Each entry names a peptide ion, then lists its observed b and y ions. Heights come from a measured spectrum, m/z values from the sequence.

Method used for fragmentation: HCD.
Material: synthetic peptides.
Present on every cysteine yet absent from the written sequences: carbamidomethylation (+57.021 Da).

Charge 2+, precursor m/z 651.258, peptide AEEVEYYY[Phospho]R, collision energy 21
175.119 15 y1
201.087 57 b2
330.130 81 b3
418.149 12 y2
429.198 55 b4
551.218 11 y7²⁺
558.241 42 b5
581.212 50 y3
744.275 78 y4
873.318 100 y5
972.386 72 y6
1101.429 32 y7

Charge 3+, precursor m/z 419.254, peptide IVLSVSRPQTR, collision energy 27
175.119 1 y1
213.160 8 b2
372.709 1 y6²⁺
422.243 3 y7²⁺
465.759 20 y8²⁺
501.278 2 y4
522.301 100 y9²⁺
571.836 21 y10²⁺

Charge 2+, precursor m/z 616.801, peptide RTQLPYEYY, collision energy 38
182.081 50 y1
250.153 2 b4²⁺
298.679 4 b5²⁺
345.145 19 y2
386.215 18 b3
499.299 58 b4
596.352 3 b5
759.415 32 b6
888.457 100 b7
1051.521 7 b8

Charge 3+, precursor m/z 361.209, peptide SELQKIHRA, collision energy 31
192.111 5 y3²⁺
217.082 28 b2
246.156 23 y2
248.653 3 y4²⁺
312.701 13 y5²⁺
330.166 2 b3
376.730 5 y6²⁺
383.215 92 y3
433.272 10 y7²⁺
496.299 100 y4
624.394 100 y5
752.453 22 y6

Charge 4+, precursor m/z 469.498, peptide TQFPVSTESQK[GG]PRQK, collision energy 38
147.113 9 y1
230.114 60 b2
264.666 2 y4²⁺
275.171 3 y2
377.182 40 b3
385.735 5 y5²⁺
431.272 3 y3
449.764 3 y6²⁺
474.235 18 b4
493.281 31 y7²⁺
528.325 100 y4
549.293 7 y13³⁺
557.802 14 y8²⁺
573.303 5 b5
608.326 13 y9²⁺
651.842 20 y10²⁺
701.376 2 y11²⁺
770.463 30 y5
823.436 2 y13²⁺
898.522 9 y6
985.554 19 y7
1114.596 6 y8

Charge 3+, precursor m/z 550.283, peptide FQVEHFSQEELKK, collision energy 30
147.113 12 y1
275.208 9 y2
276.134 29 b2
375.203 3 b3
388.292 6 y3
431.237 2 y7²⁺
504.772 3 y8²⁺
517.334 5 y4
573.301 34 y9²⁺
637.822 23 y10²⁺
641.304 7 b5
646.377 8 y5
687.357 100 y11²⁺
751.386 22 y12²⁺
774.436 8 y6
861.468 20 y7
1003.463 2 b8
1008.536 14 y8
1145.595 2 y9

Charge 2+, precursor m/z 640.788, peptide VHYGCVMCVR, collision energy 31
175.119 8 y1
237.135 58 b2
400.198 14 b3
434.218 1 y3
565.258 4 y4
591.254 42 y9²⁺
664.327 3 y5
824.358 5 y6
881.379 43 y7
1044.442 100 y8

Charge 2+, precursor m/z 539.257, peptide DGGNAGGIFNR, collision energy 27
173.056 8 b2
175.119 8 y1
230.077 8 b3
289.162 9 y2
344.120 16 b4
415.157 23 b5
424.722 3 y8²⁺
436.230 35 y3
472.179 2 b6
529.200 1 b7
549.314 10 y4
606.336 29 y5
642.284 2 b8
663.357 100 y6
734.394 36 y7
848.437 5 y8
905.459 3 y9

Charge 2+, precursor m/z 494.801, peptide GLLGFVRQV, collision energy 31
171.113 18 b2
284.197 3 b3
324.695 2 y5²⁺
341.218 1 b4
402.246 10 y3
409.748 3 y7²⁺
501.314 20 y4
648.383 22 y5
705.404 100 y6
743.456 1 b7
818.488 34 y7

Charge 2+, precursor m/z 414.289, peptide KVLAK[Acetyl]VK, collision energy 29
147.113 19 y1
228.171 9 b2
246.181 12 y2
341.255 3 b3
412.292 4 b4
416.287 21 y3
487.324 32 y4
582.397 8 b5
600.408 100 y5
681.466 5 b6
699.476 53 y6

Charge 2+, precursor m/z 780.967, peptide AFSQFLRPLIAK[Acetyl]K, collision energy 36
147.113 50 y1
219.113 52 b2
306.145 12 b3
317.218 100 y2
388.255 49 y3
434.203 7 b4
474.259 3 b8²⁺
501.340 10 y4
564.369 3 y9²⁺
581.272 14 b5
671.914 16 y11²⁺
711.476 25 y6
745.448 9 y12²⁺
850.457 38 b7
867.577 21 y7
980.661 37 y8
1060.594 34 b9
1127.730 53 y9
1173.678 41 b10
1244.715 57 b11
1255.788 18 y10
1342.821 51 y11
1414.821 17 b12

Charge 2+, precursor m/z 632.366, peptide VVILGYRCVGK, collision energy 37
147.113 8 y1
199.144 100 b2
204.134 13 y2
303.203 2 y3
312.228 20 b3
420.213 6 y7²⁺
463.233 5 y4
476.755 20 y8²⁺
533.297 15 y9²⁺
582.832 4 y10²⁺
619.334 5 y5
782.398 10 y6
801.498 2 b7
839.419 89 y7
952.503 78 y8
961.529 4 b8
1060.597 1 b9
1065.587 60 y9
1117.619 1 b10
1164.656 6 y10